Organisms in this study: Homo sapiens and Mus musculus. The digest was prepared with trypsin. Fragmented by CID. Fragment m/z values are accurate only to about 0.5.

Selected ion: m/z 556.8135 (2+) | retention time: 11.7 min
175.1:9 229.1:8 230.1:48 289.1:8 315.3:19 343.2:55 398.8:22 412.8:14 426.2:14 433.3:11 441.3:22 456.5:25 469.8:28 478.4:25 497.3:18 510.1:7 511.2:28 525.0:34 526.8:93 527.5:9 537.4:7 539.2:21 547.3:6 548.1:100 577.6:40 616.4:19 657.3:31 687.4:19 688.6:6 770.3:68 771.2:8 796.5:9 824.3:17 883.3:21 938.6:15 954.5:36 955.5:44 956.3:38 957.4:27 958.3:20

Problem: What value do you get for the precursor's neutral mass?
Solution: The expression (m/z − 1.00728) × 2 evaluates to 1111.612 Da.

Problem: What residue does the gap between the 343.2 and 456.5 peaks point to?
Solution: The spacing comes out at 113.3. That corresponds to leucine or isoleucine (L/I), residue mass 113.1.

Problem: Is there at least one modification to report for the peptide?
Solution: Yes, report a TMT 6/10/11-plex tag on the N-terminus and carbamidomethylation on C3.

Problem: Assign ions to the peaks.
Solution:
mz,ion
175.1,y1
289.1,y3
426.2,y4
497.3,y5
657.3,y6
770.3,y7
343.2,b1
456.5,b2
616.4,b3
687.4,b4
824.3,b5
412.8,b5^2
441.3,b6^2
938.6,b7
469.8,b7^2
315.3,a1
548.1,p-H2O^2
688.6,b4 M+1
771.2,y7 M+1

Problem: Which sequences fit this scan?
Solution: (tmt)-ILC(cam)AHGGR (confident)